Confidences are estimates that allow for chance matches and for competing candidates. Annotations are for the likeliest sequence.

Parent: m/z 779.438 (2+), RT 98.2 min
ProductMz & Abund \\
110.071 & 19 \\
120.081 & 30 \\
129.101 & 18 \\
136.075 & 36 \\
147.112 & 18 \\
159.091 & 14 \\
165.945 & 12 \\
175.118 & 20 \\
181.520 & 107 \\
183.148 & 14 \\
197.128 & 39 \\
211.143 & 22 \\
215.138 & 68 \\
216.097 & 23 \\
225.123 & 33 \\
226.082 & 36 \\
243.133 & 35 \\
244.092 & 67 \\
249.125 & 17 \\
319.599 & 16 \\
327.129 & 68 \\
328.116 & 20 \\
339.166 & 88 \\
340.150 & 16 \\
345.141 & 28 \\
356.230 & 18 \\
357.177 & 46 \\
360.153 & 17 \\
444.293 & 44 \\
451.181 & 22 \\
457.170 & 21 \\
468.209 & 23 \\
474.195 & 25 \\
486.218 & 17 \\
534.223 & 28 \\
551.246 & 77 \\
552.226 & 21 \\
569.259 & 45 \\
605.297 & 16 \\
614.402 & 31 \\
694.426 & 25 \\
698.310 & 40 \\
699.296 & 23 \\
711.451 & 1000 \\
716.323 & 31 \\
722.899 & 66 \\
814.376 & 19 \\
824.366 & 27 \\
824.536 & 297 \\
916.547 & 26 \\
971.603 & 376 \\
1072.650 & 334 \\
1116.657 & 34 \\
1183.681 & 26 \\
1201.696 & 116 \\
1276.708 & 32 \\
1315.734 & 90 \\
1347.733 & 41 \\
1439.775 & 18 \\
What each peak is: {"175.118": "y1", "444.293": "y4", "614.402": "y6", "711.451": "y7", "356.230": "y7++", "824.536": "y8", "971.603": "y9", "1072.650": "y10", "1201.696": "y11", "1315.734": "y12", "243.133": "b2", "357.177": "b3", "486.218": "b4", "694.426": "y7-NH3", "1183.681": "y11-H2O", "225.123": "b2-H2O", "339.166": "b3-H2O", "340.150": "b3-NH3", "468.209": "b4-H2O", "569.259": "b5-H2O", "716.323": "b6-H2O", "215.138": "a2", "183.148": "int(LP-CO)", "211.143": "int(LP)", "216.097": "int(NE-CO)", "226.082": "int(NE-H2O)", "244.092": "int(NE)", "249.125": "int(TF)", "327.129": "int(NET-H2O)", "345.141": "int(NET)", "120.081": "imm F"}
Candidate: ELNETFLPGLGVLR
P(correct): 0.99
Next best: none close
Mods: none | Monoisotopic mass: 1556.8562 Da | Share of listed intensity explained: 78% | Bonds covered: 9 of 13 | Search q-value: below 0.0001 | Protein match: KHDC4/BBP-like KH-domain type I domain-containing protein (TGME49_226320, A0A125YPV2) | Protein positions: 199-212 | Order not fixed by the main ion series: E1-L2, G9-L10, G11-L13

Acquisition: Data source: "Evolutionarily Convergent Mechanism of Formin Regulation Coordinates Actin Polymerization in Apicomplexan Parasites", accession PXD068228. Sample origin: Toxoplasma gondii ME49. Digested with trypsin. Mass spectrometer: Orbitrap Eclipse.